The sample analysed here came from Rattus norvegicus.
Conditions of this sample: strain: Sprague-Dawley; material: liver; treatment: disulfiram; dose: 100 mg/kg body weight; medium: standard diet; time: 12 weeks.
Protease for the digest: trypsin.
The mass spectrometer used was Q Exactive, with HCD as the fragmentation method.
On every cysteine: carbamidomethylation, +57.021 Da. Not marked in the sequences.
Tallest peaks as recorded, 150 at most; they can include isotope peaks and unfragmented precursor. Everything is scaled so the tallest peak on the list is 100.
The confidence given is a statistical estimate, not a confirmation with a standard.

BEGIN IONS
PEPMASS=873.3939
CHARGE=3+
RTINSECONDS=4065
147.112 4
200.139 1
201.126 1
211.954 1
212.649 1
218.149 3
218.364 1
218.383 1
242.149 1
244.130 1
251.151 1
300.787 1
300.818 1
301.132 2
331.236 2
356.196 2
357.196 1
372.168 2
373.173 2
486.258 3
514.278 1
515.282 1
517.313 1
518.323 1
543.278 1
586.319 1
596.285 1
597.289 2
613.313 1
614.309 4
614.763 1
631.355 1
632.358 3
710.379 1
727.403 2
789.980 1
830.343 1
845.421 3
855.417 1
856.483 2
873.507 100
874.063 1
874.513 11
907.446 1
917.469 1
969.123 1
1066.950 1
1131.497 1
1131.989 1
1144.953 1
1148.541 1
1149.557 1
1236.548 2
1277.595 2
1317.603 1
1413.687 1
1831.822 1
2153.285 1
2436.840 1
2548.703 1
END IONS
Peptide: IN(deam)KECCHGDLLECADDRAELAK
Est. probability: 85%
Mods: deamidation on N2
Formula: C105H172N32O40S3
Calculated monoisotopic mass: 2617.1571 Da
Precursor error: +1.1 ppm
Share of listed intensity explained: 13%
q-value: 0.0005
Taxon: Rattus norvegicus
Observed mass: 2617.160 Da
Order taken from the database: I1-K3, C5-L10, C13-A14, D15-E19
Peaks accounted for: 147.112 y1, 218.149 y2, 331.236 y3, 917.469 y8, 1148.541 y10, 1277.595 y11, 1066.950 y18++, 1131.497 y19++, 486.258 b4, 614.763 b10++, 1236.548 b21++, 200.139 y2-H2O, 514.278 y5-NH3, 201.126 a2, 373.173 int(N(deam)KE), 1131.989 y19++ 13C